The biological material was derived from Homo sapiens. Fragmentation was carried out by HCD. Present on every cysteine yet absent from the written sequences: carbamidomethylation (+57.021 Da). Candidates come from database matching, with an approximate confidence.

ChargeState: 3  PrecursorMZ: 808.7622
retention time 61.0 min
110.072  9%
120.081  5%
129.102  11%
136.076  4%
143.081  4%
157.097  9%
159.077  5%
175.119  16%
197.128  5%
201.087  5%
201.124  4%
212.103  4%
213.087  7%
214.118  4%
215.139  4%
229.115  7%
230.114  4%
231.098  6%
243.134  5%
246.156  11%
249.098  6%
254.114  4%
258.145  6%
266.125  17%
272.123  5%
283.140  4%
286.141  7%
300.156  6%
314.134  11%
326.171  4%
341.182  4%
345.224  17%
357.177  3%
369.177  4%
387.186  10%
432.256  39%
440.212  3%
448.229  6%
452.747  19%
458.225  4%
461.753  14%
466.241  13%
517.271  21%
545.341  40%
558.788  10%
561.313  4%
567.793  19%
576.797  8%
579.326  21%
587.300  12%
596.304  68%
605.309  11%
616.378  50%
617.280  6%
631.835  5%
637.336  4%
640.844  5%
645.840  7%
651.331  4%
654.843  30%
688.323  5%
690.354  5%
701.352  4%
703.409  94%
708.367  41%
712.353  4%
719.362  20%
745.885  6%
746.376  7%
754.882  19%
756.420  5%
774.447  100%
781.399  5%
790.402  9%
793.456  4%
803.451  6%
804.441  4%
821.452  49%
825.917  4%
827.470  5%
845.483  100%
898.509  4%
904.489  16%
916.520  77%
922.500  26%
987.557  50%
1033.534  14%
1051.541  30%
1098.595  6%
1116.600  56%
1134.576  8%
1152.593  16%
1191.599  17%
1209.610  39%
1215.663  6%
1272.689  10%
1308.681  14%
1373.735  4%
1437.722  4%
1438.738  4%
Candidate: HQTVLELTETGVEAAAASAISVAR (confidence 99%)
Modified residues: none
Theoretical neutral mass: 2423.2656 Da
Mass error: -0.3 ppm
Share of listed intensity explained: 92%
Backbone bonds with an ion: 21 of 23
From protein: Plasma protease C1 inhibitor (SERPING1, P05155)
Location: 443-466
Species: Homo sapiens
Order not fixed by the main ion series: H1-Q2, T3-V4
Peaks accounted for: y1 at 175.119; y2 at 246.156; y3 at 345.224; y4 at 432.256; y5 at 545.341; y6 at 616.378; y7 at 703.409; y8 at 774.447; y9 at 845.483; y10 at 916.520; y11 at 987.557; y12 at 1116.600; y13 at 1215.663; y14 at 1272.689; y15 at 1373.735; b2 at 266.125; b4 at 466.241; b5 at 579.326; b6 at 708.367; b7 at 821.452; b8 at 922.500; b8++ at 461.753; b9 at 1051.541; b10 at 1152.593; b10++ at 576.797; b11 at 1209.610; b11++ at 605.309; b12 at 1308.681; b12++ at 654.843; b13 at 1437.722; b13++ at 719.362; b14++ at 754.882; b15++ at 790.402; b16++ at 825.917; y9-H2O at 827.470; y10-H2O at 898.509; y12-H2O at 1098.595; b2-NH3 at 249.098; b4-H2O at 448.229; b5-H2O at 561.313; b6-H2O at 690.354; b8-H2O at 904.489; b8-H2O++ at 452.747; b9-H2O at 1033.534; b9-H2O++ at 517.271; b10-H2O at 1134.576; b10-H2O++ at 567.793; b11-H2O at 1191.599; b11-H2O++ at 596.304; b12-H2O++ at 645.840; b14-H2O++ at 745.885; b14-NH3++ at 746.376; b15-H2O++ at 781.399; a7 at 793.456; int. GV-CO at 129.102; int. AA at 143.081; int. GV at 157.097; int. TG at 159.077; int. LT-H2O at 197.128; int. EA at 201.087; int. TV at 201.124; int. QT-H2O at 212.103; int. TE-H2O at 213.087; int. AAA at 214.118; int. LT at 215.139; int. QT at 230.114; int. TE at 231.098; int. LE at 243.134; int. EAA-H2O at 254.114; int. TGV at 258.145; int. EAA at 272.123; int. GVE at 286.141; int. VEA at 300.156; int. GVEA at 357.177; int. ETGV at 387.186; Imm-H at 110.072